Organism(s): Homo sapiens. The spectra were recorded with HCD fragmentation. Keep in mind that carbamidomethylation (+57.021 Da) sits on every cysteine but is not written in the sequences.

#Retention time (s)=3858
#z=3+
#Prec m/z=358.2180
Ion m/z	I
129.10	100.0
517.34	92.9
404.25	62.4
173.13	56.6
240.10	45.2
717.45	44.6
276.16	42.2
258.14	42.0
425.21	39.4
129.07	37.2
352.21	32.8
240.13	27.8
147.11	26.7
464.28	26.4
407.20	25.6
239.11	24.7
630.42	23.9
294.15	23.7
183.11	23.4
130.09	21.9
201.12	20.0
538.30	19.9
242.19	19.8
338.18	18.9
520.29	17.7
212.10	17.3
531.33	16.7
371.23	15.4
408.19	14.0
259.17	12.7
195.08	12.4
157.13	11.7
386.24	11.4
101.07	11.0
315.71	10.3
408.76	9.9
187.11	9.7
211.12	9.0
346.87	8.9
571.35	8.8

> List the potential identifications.
QQVSLLKEK, 0.99

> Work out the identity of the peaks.
y1-H2O	129.10
y4	517.34
y3	404.25
int. SL-CO	173.13
b2-NH3	240.10
y6	717.45
y2	276.16
y2-H2O	258.14
b4-H2O	425.21
precursor-H2O+++	352.21
y1	147.11
y8-NH3++	464.28
b2-H2O	239.11
y5	630.42
int. SL-H2O	183.11
y1-NH3	130.09
int. SL	201.12
b5-H2O	538.30
int. LK	242.19
b3-H2O	338.18
int. LKE	371.23
y4++	259.17
y3-H2O	386.24
a1	101.07
y5++	315.71
y7++	408.76
int. VS	187.11